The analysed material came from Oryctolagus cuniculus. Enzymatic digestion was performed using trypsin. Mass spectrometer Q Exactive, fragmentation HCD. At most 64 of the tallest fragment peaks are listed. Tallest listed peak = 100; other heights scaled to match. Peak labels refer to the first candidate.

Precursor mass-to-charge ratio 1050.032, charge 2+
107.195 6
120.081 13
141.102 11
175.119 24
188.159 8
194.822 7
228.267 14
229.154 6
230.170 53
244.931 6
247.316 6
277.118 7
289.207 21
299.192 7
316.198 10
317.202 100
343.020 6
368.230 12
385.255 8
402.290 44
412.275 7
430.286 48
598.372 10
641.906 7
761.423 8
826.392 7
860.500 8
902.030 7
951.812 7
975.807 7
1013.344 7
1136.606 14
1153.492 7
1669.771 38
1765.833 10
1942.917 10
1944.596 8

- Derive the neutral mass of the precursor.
  2098.049 Da, i.e. (m/z − 1.00728) × 2.

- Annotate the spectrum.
  y1 +R = 175.119, y3 +PL = 385.255, y6 +TQF = 761.423, y7 +V = 860.500, y9 +FE = 1136.606, y14 = 1669.771, b1 +(tmt)-S = 317.202, b2 +I = 430.286, b4 +PA = 598.372, y3-NH3 = 368.230, y15-NH3 = 1765.833, b2-H2O = 412.275, a1 = 289.207, a2 = 402.290, int FE = 277.118, Imm-F = 120.081, intact tag = 230.170

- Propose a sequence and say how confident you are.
  (tmt)-SIPAC(mmts)TDFEVTQFPLR (prob. 99%)

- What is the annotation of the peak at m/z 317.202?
  At m/z 317.202: b1, corresponding to the first residue (S), charge 1+.

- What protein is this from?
  SPARC-like protein 1 (SPARCL1, A0A5F9DFE0), residues 500 to 515.

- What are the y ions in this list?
  y1, y3, y6, y7, y9 and y14.